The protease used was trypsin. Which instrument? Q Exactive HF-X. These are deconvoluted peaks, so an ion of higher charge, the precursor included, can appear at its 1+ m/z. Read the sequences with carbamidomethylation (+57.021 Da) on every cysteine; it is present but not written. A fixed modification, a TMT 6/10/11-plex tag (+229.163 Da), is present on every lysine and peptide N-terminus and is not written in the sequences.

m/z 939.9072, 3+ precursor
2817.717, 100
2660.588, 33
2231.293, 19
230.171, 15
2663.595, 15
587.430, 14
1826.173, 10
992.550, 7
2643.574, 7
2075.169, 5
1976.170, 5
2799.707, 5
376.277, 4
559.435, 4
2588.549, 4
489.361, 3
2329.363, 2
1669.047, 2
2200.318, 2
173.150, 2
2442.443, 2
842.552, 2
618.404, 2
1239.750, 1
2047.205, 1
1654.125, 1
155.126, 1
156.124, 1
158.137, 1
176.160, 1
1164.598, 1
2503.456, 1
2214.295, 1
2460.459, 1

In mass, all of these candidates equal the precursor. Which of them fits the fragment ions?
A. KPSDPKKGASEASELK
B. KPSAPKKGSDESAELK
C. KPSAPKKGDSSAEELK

The answer is C. Counting the matched b and y ions gives 11 for A, 13 for B and 15 for C.

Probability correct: 99%
Explained peaks: 230.17: whole tag, 376.28: y1, 489.36: y2, 559.44: a1, 587.43: b1, 618.40: y3, 842.55: b4, 992.55: y7, 1164.60: y9, 1654.13: b7, 1826.17: b9, 1976.17: y12, 2047.21: y13, 2200.32: b13, 2231.29: y15, 2329.36: b14, 2442.44: b15, 2817.72: prec